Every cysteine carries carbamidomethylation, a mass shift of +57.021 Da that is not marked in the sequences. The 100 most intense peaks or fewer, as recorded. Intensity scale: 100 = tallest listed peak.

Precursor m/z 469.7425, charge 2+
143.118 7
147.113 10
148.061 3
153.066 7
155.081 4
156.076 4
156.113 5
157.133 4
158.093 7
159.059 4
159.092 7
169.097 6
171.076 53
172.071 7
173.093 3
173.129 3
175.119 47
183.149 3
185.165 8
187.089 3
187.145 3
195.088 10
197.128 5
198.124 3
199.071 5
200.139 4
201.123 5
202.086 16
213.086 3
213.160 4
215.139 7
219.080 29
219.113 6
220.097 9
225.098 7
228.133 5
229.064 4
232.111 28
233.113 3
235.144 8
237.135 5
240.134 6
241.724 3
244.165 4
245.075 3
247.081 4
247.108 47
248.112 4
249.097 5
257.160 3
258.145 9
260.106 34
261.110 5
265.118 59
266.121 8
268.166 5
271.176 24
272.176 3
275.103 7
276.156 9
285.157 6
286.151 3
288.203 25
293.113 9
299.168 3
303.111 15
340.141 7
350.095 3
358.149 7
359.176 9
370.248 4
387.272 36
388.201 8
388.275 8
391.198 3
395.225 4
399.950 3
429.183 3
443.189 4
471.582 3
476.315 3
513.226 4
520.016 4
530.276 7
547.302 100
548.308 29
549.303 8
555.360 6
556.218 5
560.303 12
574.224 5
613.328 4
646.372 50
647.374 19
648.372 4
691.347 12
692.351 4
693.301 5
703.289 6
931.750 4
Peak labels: y_4 at 547.302 | a_2 at 265.118 | y_5 at 646.372 | y_1 at 175.119 | y_3 at 387.272 | y_4 isotope at 548.308 | y_2 at 288.203 | y_2-NH3 at 271.176 | y_5 isotope at 647.374 | b_2 at 293.113 | VCV internal at 359.176 | a_2 isotope at 266.121 | y_3 isotope at 388.275 | b_2-H2O at 275.103 | y_1-NH3 at 158.093 | y_4-NH3 at 530.276 | y_5 2nd isotope at 648.372 | y_3-NH3 at 370.248 | y_2-NH3 isotope at 272.176
Peptide: EYVCVIR (very high, 99%)
Modified residues: only the fixed ones
Calculated mass: 937.4691 Da
Error: +1.4 ppm
Intensity explained: 43%
Backbone bonds with an ion: 5 of 6
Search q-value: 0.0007
Species: Madurella mycetomatis
Measured neutral mass: 937.470 Da
Order not fixed by the main ion series: E1-Y2

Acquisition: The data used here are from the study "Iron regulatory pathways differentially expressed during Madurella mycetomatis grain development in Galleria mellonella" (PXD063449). Species of origin: Madurella mycetomatis. Madurella mycetomatis grain formation was studied in a Galleria mellonella larval infection model by transcriptomics. Conditions of this sample: strain: MM55; material: mycelia; treatment: iron limitation; time: 7 days; medium: iron-deplete yeast nitrogen base with glucose and glutamine, pH 6.5; extract: SDS lysate, FASP tryptic digest. The proteins were cleaved with trypsin. Data were collected with HCD fragmentation on Q Exactive.